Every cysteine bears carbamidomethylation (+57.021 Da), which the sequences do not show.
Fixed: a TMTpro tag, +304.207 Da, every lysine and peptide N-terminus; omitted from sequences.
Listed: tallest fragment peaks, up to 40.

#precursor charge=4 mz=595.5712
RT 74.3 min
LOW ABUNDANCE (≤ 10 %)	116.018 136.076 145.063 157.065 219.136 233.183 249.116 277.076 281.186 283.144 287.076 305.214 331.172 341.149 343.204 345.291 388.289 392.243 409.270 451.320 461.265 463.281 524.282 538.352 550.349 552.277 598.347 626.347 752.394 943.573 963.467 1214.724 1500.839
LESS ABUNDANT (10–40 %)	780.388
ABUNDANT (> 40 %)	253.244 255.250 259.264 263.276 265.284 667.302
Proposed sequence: SCDLVGDNDKESK
How sure: 99%
Modified residues: only the fixed ones | Precursor error: -0.5 ppm | Share of listed intensity explained: 18% | Protein's organism: Cricetulus griseus | Observed mass: 2378.256 Da | Order not fixed by the main ion series: V5-N8, K10-E11
Ion assignments:
| m/z | ion |
|---|---|
| 305.214 | whole tag |
| 392.243 | b1 |
| 451.320 | y1 |
| 524.282 | a2 |
| 538.352 | y2 |
| 550.349 | y4++ |
| 552.277 | b2 |
| 667.302 | b3 |
| 752.394 | a4 |
| 780.388 | b4 |
| 1214.724 | y5 |

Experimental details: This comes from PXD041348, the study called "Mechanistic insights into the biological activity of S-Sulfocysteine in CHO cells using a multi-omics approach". The sample was obtained from Cricetulus griseus. The sample: run type: fraction series; strain: CHO-K1 GS; material: cells; extract: tryptic peptides, high pH reversed-phase fraction; fraction: fraction 2. Digest: trypsin. MS used: timsTOF Pro.